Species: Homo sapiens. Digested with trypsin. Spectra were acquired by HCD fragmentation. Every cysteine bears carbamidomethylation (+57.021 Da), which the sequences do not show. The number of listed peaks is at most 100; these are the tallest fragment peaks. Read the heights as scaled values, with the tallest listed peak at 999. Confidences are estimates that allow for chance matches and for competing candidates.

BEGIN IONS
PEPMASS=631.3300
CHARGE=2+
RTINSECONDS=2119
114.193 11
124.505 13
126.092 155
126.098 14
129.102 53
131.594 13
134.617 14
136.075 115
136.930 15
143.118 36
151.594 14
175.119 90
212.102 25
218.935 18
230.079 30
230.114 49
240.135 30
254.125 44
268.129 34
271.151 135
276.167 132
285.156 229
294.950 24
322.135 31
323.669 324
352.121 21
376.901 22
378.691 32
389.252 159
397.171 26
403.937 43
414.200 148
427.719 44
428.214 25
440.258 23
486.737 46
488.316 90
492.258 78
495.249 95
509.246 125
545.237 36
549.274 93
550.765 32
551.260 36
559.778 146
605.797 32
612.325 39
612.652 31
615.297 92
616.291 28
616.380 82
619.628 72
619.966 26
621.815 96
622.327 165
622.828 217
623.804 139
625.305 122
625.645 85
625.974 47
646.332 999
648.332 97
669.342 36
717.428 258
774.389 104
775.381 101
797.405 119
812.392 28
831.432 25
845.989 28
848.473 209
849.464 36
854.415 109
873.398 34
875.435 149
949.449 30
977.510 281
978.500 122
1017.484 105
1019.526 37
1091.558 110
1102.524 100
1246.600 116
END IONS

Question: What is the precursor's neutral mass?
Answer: Taking the proton mass 1.00728 off the m/z and then multiplying by 2 gives 1260.645 Da.

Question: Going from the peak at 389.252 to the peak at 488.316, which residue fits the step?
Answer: The spacing of 99.064 matches valine (V), whose residue mass is 99.068.

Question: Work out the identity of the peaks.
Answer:
977.510 → y8
717.428 → y6
285.156 → b2
622.828 → prec-NH3++
848.473 → y7
622.327 → prec-H2O++
389.252 → y3
414.200 → b3
276.167 → y2
1091.558 → y9
175.119 → y1
488.316 → y4
616.380 → y5
545.237 → b4
143.118 → a1
268.129 → b2-NH3
397.171 → b3-NH3
831.432 → y7-NH3

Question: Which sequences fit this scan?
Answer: [Acetyl]-KNEMTQVITR
Confidence in the match: 0.95

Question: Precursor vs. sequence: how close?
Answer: Theory gives m/z 631.3321; the error is then -3.3 ppm.

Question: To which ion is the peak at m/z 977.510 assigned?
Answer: m/z 977.510 represents y8, namely the last 8 residues (EMTQVITR), charge 1+.